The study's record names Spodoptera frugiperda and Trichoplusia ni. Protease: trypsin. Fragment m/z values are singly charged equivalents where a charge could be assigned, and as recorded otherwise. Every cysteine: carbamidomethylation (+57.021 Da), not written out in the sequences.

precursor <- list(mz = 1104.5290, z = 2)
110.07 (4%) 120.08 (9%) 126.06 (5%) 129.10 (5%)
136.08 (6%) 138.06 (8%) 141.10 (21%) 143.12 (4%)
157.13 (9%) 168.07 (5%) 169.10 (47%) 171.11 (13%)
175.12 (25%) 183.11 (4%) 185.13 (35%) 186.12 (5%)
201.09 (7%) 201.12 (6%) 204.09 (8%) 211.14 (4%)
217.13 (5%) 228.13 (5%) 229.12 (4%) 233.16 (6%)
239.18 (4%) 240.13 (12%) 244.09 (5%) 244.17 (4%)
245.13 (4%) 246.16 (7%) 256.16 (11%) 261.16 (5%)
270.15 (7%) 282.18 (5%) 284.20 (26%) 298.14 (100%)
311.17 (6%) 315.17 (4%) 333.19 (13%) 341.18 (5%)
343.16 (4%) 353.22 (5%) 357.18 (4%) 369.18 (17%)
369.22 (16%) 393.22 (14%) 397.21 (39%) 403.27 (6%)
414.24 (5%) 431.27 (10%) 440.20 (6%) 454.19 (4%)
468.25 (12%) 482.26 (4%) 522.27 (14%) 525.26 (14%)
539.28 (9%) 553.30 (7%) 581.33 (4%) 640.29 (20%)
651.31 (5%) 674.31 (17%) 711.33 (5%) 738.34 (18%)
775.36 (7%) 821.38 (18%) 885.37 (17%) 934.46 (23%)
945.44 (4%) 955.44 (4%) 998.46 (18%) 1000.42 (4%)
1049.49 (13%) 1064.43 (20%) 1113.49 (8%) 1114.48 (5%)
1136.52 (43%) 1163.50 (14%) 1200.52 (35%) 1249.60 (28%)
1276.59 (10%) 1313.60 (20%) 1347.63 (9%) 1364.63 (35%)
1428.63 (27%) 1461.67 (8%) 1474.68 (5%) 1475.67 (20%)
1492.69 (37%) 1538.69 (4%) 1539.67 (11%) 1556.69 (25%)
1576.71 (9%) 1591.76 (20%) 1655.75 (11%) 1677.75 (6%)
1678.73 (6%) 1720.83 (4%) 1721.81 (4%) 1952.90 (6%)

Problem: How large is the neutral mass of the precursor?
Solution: 2207.043 Da, i.e. (m/z − 1.00728) × 2.

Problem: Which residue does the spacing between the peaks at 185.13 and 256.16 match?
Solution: That is a gap of 71.03, so it matches alanine (A) (residue mass 71.04).

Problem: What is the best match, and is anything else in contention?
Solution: IAAPAEVQDLSDIM(+15.99)SEEFAR
Probability correct: 99%
Runners-up: none in contention

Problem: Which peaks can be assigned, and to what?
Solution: {"298.14": "internal-PAE", "1136.52": "y(10)-CH4SO", "397.21": "internal-PAEV", "1492.69": "y(13)-CH4SO", "185.13": "b(2)", "1364.63": "y(12)-CH4SO", "1200.52": "y(10)", "1249.60": "y(11)-CH4SO", "1428.63": "y(12)", "175.12": "y(1)", "1556.69": "y(13)", "934.46": "y(8)-CH4SO", "1591.76": "y(14)-CH4SO", "1313.60": "y(11)", "640.29": "internal-PAEVQD", "998.46": "y(8)", "738.34": "y(6)", "821.38": "y(7)-CH4SO", "885.37": "y(7)", "369.18": "internal-APAE", "525.26": "internal-PAEVQ", "522.27": "y(4)", "393.22": "y(3)", "1049.49": "y(9)-CH4SO", "240.13": "internal-AAP", "256.16": "b(3)", "1655.75": "y(14)", "1539.67": "y(13)-NH3", "120.08": "immonium F", "157.13": "a(2)", "1113.49": "y(9)", "246.16": "y(2)", "553.30": "b(6)", "311.17": "internal-AAPA", "1952.90": "y(17)", "353.22": "b(4)", "651.31": "y(5)", "1538.69": "y(13)-H2O", "357.18": "internal-EVQ", "343.16": "internal-VQD"}